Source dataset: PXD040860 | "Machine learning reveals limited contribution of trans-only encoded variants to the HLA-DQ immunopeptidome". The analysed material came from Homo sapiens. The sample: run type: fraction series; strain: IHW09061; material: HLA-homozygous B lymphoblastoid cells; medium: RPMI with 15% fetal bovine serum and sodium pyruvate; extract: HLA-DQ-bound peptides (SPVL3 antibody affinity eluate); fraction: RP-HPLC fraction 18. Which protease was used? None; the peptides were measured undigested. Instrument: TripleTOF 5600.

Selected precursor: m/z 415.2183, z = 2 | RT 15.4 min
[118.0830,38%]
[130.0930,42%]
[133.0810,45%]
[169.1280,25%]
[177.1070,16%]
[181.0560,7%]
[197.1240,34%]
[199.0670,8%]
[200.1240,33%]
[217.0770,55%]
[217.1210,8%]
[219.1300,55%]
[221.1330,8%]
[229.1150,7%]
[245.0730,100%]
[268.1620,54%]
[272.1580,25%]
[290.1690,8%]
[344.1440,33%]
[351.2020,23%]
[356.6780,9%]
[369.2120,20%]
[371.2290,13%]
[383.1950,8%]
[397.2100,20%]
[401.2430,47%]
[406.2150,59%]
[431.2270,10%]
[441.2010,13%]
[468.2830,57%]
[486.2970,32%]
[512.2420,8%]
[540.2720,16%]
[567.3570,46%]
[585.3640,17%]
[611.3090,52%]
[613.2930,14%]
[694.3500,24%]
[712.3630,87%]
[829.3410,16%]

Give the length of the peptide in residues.
8 amino acid residues.

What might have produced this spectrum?
DEVPVATV (near certain, 99%)

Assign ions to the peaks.
118.0830 → y1
219.1300 → y2
290.1690 → y3
486.2970 → y5
585.3640 → y6
245.0730 → b2
344.1440 → b3
441.2010 → b4
540.2720 → b5
611.3090 → b6
712.3630 → b7
272.1580 → y3-H2O
371.2290 → y4-H2O
468.2830 → y5-H2O
567.3570 → y6-H2O
694.3500 → b7-H2O
217.0770 → a2
406.2150 → precursor-H2O(2+)
229.1150 → int. EV
268.1620 → int. PVA
369.2120 → int. PVAT

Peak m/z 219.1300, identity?
At m/z 219.1300 the ion is y2, which denotes the last 2 residues (TV), charge 1+.